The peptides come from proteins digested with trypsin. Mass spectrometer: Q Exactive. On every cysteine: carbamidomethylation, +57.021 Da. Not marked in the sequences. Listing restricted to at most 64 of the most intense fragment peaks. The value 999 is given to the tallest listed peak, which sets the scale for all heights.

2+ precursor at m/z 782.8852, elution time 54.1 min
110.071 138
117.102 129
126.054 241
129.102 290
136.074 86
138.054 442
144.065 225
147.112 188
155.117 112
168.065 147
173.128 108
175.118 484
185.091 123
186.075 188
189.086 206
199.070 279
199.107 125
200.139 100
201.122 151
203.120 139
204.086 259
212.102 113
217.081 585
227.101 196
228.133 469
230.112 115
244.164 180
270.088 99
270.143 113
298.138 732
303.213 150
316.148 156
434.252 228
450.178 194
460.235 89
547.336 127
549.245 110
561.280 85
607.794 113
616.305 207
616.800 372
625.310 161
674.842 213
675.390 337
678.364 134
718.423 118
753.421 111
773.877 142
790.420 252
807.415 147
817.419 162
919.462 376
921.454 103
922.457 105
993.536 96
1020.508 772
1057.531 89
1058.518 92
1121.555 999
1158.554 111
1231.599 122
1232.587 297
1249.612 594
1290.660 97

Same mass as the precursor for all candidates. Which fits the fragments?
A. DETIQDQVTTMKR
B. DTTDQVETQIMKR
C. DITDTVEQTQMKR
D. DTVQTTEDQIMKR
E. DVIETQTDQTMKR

Best fit: D

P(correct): 0.99
Matched peaks: 173.13 [int TV-CO], 175.12 [y1], 189.09 [a2], 199.07 [b2-H2O], 200.14 [int VQ-CO], 201.12 [int TV], 212.10 [int QT-H2O], 217.08 [b2], 228.13 [int VQ], 230.11 [int QT], 298.14 [b3-H2O], 303.21 [y2], 316.15 [b3], 434.25 [y3], 460.24 [y7²⁺], 547.34 [y4], 561.28 [y9²⁺], 616.31 [y10-H2O²⁺], 616.80 [y10-NH3²⁺], 625.31 [y10²⁺], 674.84 [y11²⁺], 675.39 [y5], 773.88 [precursor-H2O²⁺], 790.42 [y6], 919.46 [y7], 1020.51 [y8], 1121.56 [y9], 1231.60 [y10-H2O], 1232.59 [y10-NH3], 1249.61 [y10]